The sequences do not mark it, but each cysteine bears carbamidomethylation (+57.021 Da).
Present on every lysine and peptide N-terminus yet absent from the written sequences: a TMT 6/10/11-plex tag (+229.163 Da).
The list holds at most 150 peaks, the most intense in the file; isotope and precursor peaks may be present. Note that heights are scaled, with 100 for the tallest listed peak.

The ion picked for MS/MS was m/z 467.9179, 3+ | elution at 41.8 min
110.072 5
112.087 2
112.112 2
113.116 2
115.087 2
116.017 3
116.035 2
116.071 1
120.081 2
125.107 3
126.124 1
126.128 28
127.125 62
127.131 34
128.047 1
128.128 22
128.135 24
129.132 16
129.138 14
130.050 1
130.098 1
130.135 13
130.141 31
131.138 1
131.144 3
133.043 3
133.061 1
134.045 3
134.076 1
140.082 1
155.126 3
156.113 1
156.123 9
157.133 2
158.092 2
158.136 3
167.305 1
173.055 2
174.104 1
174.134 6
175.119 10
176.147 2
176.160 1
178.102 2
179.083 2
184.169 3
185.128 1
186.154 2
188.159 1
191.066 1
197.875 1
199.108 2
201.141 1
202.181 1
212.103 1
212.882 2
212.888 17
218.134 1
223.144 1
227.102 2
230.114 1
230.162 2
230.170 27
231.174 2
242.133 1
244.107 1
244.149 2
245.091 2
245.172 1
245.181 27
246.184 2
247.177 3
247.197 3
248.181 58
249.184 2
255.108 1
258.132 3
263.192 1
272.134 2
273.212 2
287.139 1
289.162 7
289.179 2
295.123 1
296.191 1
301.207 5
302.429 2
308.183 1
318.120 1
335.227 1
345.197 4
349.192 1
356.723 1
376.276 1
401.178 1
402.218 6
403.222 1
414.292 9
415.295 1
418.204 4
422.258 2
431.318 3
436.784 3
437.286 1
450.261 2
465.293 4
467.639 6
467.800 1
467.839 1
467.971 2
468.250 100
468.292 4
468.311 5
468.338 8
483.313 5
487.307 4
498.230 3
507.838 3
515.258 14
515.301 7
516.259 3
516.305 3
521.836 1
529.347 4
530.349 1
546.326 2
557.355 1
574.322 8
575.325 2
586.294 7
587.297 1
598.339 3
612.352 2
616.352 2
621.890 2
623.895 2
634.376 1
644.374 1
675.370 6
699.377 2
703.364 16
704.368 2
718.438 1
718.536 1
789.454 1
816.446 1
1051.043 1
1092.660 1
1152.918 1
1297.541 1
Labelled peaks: 175.12 [y1], 289.16 [y2], 418.20 [y3], 515.26 [y4], 258.13 [y4^2], 586.29 [y5], 699.38 [y6], 301.21 [b1], 414.29 [b2], 574.32 [b3], 703.36 [b4], 816.45 [b5], 158.09 [y1-17], 272.13 [y2-17], 401.18 [y3-17], 498.23 [y4-17], 273.21 [a1], 546.33 [a3], 675.37 [a4], 112.09 [imm(R-17)], 133.04 [imm(C(cam))], 230.17 [tag ion], 126.12 [tag reporter], 126.13 [tag reporter], 127.13 [tag reporter], 127.13 [tag reporter], 128.13 [tag reporter], 128.14 [tag reporter], 129.13 [tag reporter], 129.14 [tag reporter], 130.14 [tag reporter], 130.14 [tag reporter], 131.14 [tag reporter], 131.14 [tag reporter], 231.17 [tag ion iso1], 415.30 [b2 iso1], 516.26 [y4 iso1], 575.33 [b3 iso1], 587.30 [y5 iso1], 704.37 [b4 iso1]
Interpretation: ALCELAPENR
Certainty: 0.99
Modifications: only the fixed ones; Molecular formula: C56[13C]4H101N16[15N]O19S; Bonds covered: 9 of 9; Protein: Small ribosomal subunit protein uS9 (rpsI, Q31L34); Protein positions: 91-100; Measured neutral mass: 1400.732 Da

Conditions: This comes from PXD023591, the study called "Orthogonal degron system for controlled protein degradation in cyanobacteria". The biological source of the sample is Synechococcus elongatus PCC 7942 = FACHB-805. Experimental condition: strain: PCC 7942; method: TMT labelling, nanoLC-MS/MS Q Exactive HF-X, HCD DDA; mixed conditions: uninduced, 2 h induced, 4 h induced degron system (3 replicates each). Digested with trypsin.